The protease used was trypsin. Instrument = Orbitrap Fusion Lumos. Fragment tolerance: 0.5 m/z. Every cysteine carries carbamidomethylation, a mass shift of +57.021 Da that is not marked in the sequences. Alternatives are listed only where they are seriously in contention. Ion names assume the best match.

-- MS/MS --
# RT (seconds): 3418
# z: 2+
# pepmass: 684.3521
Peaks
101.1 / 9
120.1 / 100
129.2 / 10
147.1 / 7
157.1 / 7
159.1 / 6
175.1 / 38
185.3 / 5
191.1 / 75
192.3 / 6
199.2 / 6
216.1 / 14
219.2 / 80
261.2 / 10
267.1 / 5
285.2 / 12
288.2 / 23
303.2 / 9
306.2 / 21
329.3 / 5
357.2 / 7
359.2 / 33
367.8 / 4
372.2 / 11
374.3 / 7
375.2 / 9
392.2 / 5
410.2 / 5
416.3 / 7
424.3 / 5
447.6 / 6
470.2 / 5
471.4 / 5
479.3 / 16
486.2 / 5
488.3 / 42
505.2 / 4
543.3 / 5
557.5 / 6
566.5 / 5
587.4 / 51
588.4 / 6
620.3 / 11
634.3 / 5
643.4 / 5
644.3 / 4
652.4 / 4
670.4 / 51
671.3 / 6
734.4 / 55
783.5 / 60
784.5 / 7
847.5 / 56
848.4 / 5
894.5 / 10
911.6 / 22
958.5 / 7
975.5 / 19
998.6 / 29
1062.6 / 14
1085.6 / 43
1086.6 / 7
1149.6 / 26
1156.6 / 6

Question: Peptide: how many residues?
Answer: The peptide is 12 residues long.

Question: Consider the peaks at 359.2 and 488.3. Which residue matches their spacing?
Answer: It works out to 129.1, which fits glutamate (E) (residue mass 129.0).

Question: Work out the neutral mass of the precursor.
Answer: 1366.690 Da, i.e. (m/z − 1.00728) × 2.

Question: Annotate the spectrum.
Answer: y1 +R 175.1; y2 +I 288.2; y3 +A 359.2; y4 +E 488.3; y5 +V 587.4; y6 +M(+15.99) 734.4; y6++ 367.8; y7 +L 847.5; y7++ 424.3; y8 +Q 975.5; y9 +S 1062.6; y10 +S 1149.6; b2 +FA 219.2; b3 +S 306.2; b6 +SQL 634.3; y1-H2O 157.1; y4-H2O 470.2; y4-NH3 471.4; y8-NH3 958.5; y8-H2O++ 479.3; b4-H2O 375.2; a2 191.1; y5 13C 588.4; y7 13C 848.4

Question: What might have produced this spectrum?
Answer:
1. FASSQLM(+15.99)VEAIR, 99%

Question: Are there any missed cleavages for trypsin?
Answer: There are none.

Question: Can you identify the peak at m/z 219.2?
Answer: m/z 219.2, ion b2, the first 2 residues (FA), charge 1+.

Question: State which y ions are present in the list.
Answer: y1, y2, y3, y4, y5, y6, y7, y8, y9 and y10.

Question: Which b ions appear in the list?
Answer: b2, b3 and b6.